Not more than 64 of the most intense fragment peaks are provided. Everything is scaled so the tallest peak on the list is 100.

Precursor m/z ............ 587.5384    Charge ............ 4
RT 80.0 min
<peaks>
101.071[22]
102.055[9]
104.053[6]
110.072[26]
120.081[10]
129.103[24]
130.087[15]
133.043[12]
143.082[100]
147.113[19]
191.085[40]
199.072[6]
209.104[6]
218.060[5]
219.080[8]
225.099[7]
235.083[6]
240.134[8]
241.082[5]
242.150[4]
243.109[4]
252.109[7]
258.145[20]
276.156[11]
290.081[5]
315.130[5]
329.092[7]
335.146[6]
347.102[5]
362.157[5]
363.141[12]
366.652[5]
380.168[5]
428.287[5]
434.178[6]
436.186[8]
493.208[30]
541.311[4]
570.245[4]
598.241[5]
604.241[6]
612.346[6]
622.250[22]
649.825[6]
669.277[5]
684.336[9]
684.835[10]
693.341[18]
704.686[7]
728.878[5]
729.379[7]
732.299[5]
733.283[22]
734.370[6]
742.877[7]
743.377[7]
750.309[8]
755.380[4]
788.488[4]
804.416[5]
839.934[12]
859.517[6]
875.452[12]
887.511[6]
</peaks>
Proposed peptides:
- SMQNHAAVFRVGSVLQEGC[+57.0215]EK [0.99]
Error: +1.5 ppm | Share of listed intensity explained: 84% | Backbone bonds with an ion: 13 of 20 | Species: Mus musculus | Measured neutral mass: 2346.124 Da
Fragment annotation:
<peaks>
101.071[22] <Imm-Q>
102.055[9] <Imm-E>
104.053[6] <Imm-M>
110.072[26] <Imm-H>
120.081[10] <Imm-F>
129.103[24] <y1-H2O+>
130.087[15] <y1-NH3+>
133.043[12] <Imm-C(cam)>
143.082[100] <int. AA>
147.113[19] <y1+>
191.085[40] <a2+>
199.072[6] <n/a>
209.104[6] <int. HA>
218.060[5] <int. GC[+57.0215]>
219.080[8] <b2+>
225.099[7] <n/a>
235.083[6] <n/a>
240.134[8] <n/a>
241.082[5] <n/a>
242.150[4] <int. LQ>
243.109[4] <int. QN>
252.109[7] <int. NH>
258.145[20] <y2-H2O+>
276.156[11] <y2+>
290.081[5] <int. C[+57.0215]E>
315.130[5] <int. QEG>
329.092[7] <int. EGC[+57.0215]-H2O>
335.146[6] <b6++>
347.102[5] <int. EGC[+57.0215]>
362.157[5] <n/a>
363.141[12] <n/a>
366.652[5] <y6-H2O++>
380.168[5] <int. QNH>
428.287[5] <n/a>
434.178[6] <n/a>
436.186[8] <y3+>
493.208[30] <y4+>
541.311[4] <n/a>
570.245[4] <a5+>
598.241[5] <b5+>
604.241[6] <y5-H2O+>
612.346[6] <n/a>
622.250[22] <y5+>
649.825[6] <b12++>
669.277[5] <b6+>
684.336[9] <b13-H2O++>
684.835[10] <b13-H2O++ M+1>
693.341[18] <b13++>
704.686[7] <n/a>
728.878[5] <n/a>
729.379[7] <n/a>
732.299[5] <y6-H2O+>
733.283[22] <y6-NH3+>
734.370[6] <n/a>
742.877[7] <b14++>
743.377[7] <b14++ M+1>
750.309[8] <y6+>
755.380[4] <n/a>
788.488[4] <n/a>
804.416[5] <y14++>
839.934[12] <y15++>
859.517[6] <n/a>
875.452[12] <y16++>
887.511[6] <n/a>
</peaks>

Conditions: Organism of origin: Mus musculus. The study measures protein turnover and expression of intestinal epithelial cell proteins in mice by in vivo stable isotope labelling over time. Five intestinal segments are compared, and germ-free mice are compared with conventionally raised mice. Conditions of this sample: fraction: SAX fraction pH 11. Proteins were subjected to digestion with trypsin. Peptides were fragmented with HCD.